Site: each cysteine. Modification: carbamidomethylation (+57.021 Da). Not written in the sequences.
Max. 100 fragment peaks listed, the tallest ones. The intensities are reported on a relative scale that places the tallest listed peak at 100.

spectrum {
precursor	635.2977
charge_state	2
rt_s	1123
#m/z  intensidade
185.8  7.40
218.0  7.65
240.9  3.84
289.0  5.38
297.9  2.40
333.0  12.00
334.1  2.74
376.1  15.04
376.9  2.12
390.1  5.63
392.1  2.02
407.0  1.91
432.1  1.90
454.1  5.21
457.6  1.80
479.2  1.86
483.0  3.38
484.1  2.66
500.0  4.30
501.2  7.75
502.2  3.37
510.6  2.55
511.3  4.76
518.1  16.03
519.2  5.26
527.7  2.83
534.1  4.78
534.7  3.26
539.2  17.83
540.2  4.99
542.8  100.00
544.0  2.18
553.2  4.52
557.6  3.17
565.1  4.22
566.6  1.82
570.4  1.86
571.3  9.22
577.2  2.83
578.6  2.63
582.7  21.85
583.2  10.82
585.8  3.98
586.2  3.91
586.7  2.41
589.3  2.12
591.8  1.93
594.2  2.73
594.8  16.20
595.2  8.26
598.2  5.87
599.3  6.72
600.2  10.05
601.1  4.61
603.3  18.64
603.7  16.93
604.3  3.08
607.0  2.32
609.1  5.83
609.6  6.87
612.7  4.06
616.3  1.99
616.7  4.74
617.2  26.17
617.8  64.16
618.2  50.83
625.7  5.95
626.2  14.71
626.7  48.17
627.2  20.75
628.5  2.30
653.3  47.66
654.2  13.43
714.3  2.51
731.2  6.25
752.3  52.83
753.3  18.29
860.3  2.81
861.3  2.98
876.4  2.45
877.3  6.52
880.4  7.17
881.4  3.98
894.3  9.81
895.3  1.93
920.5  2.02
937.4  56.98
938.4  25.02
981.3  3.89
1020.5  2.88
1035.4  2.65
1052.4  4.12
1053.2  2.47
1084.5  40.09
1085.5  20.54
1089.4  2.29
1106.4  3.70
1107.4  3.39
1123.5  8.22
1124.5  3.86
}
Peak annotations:
  218.0 y2
  376.1 y4
  539.2 y5
  653.3 y6
  752.3 y7
  880.4 y8
  937.4 y9
  1084.5 y10
  542.8 y10++
  333.0 b3
  390.1 b4
  518.1 b5
  617.2 b6
  731.2 b7
  894.3 b8
  981.3 b9
  1052.4 b10
  1123.5 b11
  500.0 b5-H2O
  501.2 b5-NH3
  599.3 b6-H2O
  600.2 b6-NH3
  714.3 b7-NH3
  877.3 b8-NH3
  1035.4 b10-NH3
  1106.4 b11-NH3
  589.3 a6
  626.7 precursor-H2O++
  376.9 y4 13C
  502.2 b5-NH3 13C
  519.2 b5 13C
  540.2 y5 13C
  601.1 b6-NH3 13C
  654.2 y6 13C
  753.3 y7 13C
  881.4 y8 13C
  895.3 b8 13C
  938.4 y9 13C
  1053.2 b10 13C
  1085.5 y10 13C
  1124.5 b11 13C
Ranking: {"GQM[Oxidation]GQVNYSAAK": "confident, 99%"}
Elemental formula: C52H84N16O19S
Mass error: -0.9 ppm
Intensity explained: 61%
Measured neutral mass: 1268.581 Da
Order not shown by the fragments: G1-Q2

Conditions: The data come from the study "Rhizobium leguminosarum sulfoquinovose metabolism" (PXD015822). The sample under study is from Rhizobium cf. leguminosarum. Digestion protease: trypsin. Acquisition: CID on LTQ Orbitrap Elite. Fragment m/z values are accurate only to about 0.5.